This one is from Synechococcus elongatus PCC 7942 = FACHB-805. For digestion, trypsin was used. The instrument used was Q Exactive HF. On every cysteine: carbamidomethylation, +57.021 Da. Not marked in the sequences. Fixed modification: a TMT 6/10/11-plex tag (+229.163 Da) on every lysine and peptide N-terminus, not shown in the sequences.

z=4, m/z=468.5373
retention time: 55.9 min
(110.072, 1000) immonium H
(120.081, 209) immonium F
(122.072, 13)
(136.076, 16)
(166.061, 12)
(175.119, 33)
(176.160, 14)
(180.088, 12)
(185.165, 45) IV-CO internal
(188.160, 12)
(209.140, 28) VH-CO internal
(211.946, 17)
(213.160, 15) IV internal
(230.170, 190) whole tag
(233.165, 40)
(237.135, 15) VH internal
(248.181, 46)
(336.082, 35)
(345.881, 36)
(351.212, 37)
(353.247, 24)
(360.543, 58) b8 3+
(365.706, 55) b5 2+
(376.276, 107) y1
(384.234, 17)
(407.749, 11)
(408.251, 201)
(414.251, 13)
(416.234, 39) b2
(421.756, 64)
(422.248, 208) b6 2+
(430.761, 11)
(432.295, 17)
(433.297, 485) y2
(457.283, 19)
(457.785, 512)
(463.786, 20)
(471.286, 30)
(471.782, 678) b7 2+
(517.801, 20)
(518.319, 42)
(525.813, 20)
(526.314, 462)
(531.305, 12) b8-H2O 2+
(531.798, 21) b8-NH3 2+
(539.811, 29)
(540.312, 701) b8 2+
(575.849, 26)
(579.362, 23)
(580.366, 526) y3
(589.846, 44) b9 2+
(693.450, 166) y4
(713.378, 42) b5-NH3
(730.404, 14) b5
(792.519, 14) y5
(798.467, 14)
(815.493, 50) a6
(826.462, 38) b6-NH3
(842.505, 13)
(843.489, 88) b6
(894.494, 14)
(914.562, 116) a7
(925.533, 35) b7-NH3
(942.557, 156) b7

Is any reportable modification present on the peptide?
No, none to report.

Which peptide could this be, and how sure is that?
{"ADRTGIVHVLFGK": "99%"}

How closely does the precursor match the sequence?
A theoretical m/z of 468.5371 puts the error at +0.3 ppm.

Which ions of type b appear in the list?
b2, b5, b6, b7, b8 and b9.

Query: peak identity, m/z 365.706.
m/z 365.706 is b5 2+: the first 5 residues (ADRTG), charge 2+.